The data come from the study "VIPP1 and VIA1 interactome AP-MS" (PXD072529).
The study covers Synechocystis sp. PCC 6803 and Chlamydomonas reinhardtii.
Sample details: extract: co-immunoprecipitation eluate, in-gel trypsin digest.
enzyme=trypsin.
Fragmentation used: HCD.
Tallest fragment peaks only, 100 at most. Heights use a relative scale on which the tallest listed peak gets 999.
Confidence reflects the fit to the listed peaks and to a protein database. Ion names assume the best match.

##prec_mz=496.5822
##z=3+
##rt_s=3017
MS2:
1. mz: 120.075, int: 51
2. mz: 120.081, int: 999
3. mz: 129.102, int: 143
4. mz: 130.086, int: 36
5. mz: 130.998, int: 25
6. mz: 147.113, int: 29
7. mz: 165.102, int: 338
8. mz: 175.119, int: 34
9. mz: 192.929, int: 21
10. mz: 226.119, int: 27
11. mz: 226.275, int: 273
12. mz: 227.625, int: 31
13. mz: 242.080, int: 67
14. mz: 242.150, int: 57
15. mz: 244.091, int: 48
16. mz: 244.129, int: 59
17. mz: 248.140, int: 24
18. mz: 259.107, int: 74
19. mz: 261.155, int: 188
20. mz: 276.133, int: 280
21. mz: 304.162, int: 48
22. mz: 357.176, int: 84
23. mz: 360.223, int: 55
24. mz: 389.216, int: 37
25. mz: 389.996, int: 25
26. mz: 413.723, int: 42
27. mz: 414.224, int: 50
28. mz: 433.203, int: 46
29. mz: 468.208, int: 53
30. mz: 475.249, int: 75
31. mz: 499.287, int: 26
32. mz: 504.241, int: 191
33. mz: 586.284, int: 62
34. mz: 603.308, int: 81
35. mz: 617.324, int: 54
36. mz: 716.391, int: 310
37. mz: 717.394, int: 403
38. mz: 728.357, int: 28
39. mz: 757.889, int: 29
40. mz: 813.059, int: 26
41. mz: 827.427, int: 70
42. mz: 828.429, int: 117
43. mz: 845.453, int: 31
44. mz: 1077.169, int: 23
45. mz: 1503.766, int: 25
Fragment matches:
y1 +R	175.119
y2 +E	304.162
y3 +E	433.203
y4 +A	504.241
y5 +L	617.324
b2 +DK	244.129
b5 +AAL	499.287
y6-NH3	728.357
b2-H2O	226.119
Top hit: DKAALEDQLAEER (strong)
Elemental formula: C61H102N18O25
Calculated monoisotopic mass: 1486.7264 Da
Precursor error: -1.1 ppm
Explained intensity: 11%
Bond coverage: 7 of 12
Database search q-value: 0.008
From protein: C2 NT-type domain-containing protein (CHLRE_09g392655v5, A0A2K3DEA8)
Protein positions: 1982-1994
Protein's organism: Chlamydomonas reinhardtii
Observed mass: 1486.725 Da